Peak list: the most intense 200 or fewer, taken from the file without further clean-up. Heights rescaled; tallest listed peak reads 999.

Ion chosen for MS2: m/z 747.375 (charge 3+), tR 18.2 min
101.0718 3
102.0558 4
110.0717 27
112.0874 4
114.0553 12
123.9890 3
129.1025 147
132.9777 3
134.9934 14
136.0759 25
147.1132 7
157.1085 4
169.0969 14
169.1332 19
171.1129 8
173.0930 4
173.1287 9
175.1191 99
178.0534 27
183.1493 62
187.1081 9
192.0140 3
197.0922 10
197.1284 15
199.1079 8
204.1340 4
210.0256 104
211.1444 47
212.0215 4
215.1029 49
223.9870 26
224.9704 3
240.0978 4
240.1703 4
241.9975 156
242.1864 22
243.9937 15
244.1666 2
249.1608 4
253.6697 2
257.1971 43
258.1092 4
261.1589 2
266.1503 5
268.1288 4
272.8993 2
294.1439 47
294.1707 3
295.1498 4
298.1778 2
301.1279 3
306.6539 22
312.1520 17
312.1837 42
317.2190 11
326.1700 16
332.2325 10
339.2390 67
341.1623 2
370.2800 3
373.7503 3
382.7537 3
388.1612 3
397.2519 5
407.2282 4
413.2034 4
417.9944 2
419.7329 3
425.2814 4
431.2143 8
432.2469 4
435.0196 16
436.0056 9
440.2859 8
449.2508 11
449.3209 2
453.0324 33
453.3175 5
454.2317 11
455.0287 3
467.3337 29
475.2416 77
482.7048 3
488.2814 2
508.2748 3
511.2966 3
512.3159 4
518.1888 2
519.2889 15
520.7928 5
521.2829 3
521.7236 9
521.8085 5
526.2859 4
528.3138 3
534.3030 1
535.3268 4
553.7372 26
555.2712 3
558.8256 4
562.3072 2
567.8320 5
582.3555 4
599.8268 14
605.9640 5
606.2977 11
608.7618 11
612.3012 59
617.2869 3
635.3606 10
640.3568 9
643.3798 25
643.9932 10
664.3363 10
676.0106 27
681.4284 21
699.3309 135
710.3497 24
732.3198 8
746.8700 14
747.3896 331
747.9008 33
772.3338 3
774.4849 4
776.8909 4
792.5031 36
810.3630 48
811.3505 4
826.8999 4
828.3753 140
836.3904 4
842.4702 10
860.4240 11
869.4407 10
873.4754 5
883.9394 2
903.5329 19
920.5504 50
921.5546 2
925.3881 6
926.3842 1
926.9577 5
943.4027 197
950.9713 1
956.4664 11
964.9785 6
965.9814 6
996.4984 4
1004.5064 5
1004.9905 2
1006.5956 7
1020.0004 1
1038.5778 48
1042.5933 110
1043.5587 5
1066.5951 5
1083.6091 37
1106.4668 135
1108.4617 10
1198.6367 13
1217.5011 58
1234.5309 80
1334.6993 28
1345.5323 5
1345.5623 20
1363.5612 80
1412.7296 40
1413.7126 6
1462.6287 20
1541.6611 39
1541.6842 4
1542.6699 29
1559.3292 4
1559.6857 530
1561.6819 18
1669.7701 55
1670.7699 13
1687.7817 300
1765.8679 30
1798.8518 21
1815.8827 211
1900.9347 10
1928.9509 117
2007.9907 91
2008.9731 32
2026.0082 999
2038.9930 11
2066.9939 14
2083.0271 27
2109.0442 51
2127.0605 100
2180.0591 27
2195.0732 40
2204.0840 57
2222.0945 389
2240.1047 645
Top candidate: (ac)-ATPLKKPVEQYDESHYHR
Match confidence: 99%
Mods: acetylation on the N-terminus; Theoretical neutral mass: 2239.1022 Da; Explained intensity: 69%; Cleavages seen: 17 of 17; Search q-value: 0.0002; Protein match: Ribosomal protein S10p/S20e, putative (ACA1_034550, L8HBQ3); Position in protein: 2-19; Order taken from the database: none
Marked peaks:
immonium Q: 101.0718
immonium E: 102.0558
immonium H: 110.0717
immonium R-NH3: 112.0874
b1: 114.0553
immonium Y: 136.0759
y1-H2O: 157.1085
int PV-CO: 169.1332
int TP-CO: 171.1129
y1: 175.1191
int PL-CO: 183.1493
a2: 187.1081
b2-H2O: 197.0922
int PV: 197.1284
int TP: 199.1079
int PL: 211.1444
b2: 215.1029
int EQ-H2O: 240.0978
int LK: 242.1864
int KK: 257.1971
int EQ: 258.1092
b3-H2O: 294.1439
b3-H2O isotope: 295.1498
int HY: 301.1279
y4++: 306.6539
b3: 312.1520
int PVE: 326.1700
int PLK: 339.2390
y5-H2O++: 341.1623
int LKK: 370.2800
int SHY: 388.1612
b4-H2O: 407.2282
int TPLK: 440.2859
int KKPV: 453.3175
int PVEQ: 454.2317
int PLKK: 467.3337
y3: 475.2416
b5-H2O: 535.3268
y8++: 553.7372
b10-H2O++: 558.8256
b10++: 567.8320
y9-H2O++: 608.7618
y4: 612.3012
b11-H2O++: 640.3568
y16+++: 676.0106
b6: 681.4284
y5: 699.3309
int PVEQYD: 732.3198
y6-H2O: 810.3630
y6-NH3: 811.3505
y6: 828.3753
y7-H2O: 925.3881
y7-H2O isotope: 926.3842
y7: 943.4027
b16-NH3++: 956.4664
b16++: 964.9785
y16-H2O++: 1004.5064
y16-NH3++: 1004.9905
b9: 1006.5956
y8: 1106.4668
y9-NH3: 1217.5011
y9: 1234.5309
y10-H2O: 1345.5623
y10: 1363.5612
b12: 1412.7296
y11: 1462.6287
y12-H2O: 1541.6611
y12-H2O isotope: 1542.6699
y12: 1559.6857
y13-H2O: 1669.7701
y13-H2O isotope: 1670.7699
y13: 1687.7817
b15: 1765.8679
y14-NH3: 1798.8518
y14: 1815.8827
a16: 1900.9347
b16: 1928.9509
y16-H2O: 2007.9907
y16: 2026.0082
y17-H2O: 2109.0442
y17: 2127.0605
precursor: 2240.1047

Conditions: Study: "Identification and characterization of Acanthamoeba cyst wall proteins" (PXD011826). The sample comes from Acanthamoeba castellanii str. Neff. Sample conditions: strain: Neff; material: purified mature cyst walls. The peptides result from digestion with trypsin.